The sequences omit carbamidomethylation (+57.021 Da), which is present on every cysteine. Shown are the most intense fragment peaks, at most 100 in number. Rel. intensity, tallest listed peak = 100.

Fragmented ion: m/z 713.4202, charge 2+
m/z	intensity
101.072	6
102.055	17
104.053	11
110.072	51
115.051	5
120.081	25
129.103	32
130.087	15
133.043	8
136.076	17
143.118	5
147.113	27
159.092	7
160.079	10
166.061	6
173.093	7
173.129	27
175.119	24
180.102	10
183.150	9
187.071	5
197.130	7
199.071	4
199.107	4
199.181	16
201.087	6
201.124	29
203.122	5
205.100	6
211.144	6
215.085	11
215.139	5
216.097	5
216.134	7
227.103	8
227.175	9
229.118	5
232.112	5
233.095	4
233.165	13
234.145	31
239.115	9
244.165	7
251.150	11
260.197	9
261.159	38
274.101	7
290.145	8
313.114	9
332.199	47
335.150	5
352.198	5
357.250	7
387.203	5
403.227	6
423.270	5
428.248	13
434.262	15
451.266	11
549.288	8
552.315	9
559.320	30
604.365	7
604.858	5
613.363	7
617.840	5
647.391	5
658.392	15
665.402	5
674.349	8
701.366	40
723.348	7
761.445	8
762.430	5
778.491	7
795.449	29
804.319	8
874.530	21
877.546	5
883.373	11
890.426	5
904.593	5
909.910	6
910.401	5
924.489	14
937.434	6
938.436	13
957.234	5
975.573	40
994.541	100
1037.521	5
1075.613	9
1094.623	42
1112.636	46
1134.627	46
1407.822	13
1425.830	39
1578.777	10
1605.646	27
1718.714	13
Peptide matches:
* SIIHTLLVDTVSK - 99%
Elemental formula: C64H112N16O20 | Calculated monoisotopic mass: 1424.8239 Da | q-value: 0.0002 | Neutral mass: 1424.826 Da | Residues the ladder does not order: S1-I2, T10-V11
Matched peaks: H immonium 110.072; y1-H2O 129.103; y1-NH3 130.087; y1 147.113; a2 173.129; b2 201.124; y2-H2O 216.134; y2 234.145; internal IHT 352.198; a4 423.270; y4 434.262; b4 451.266; y5 549.288; b5 552.315; y11-H2O 2+ 604.365; y11-NH3 2+ 604.858; y11 2+ 613.363; b6-H2O 647.391; b6 665.402; y7 761.445; b7 778.491; y8 874.530; b8 877.546; y9 975.573; b10-H2O 1075.613; y10-H2O 1094.623; y10 1112.636; prec 1425.830

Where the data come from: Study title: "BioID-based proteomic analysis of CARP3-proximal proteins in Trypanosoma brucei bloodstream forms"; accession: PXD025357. The sample originates from Trypanosoma brucei. The sample: material: cells; time: bloodstream form. The digestion used trypsin. Source instrument: Q Exactive. The software merged each recognised isotope cluster into one peak at charge 1.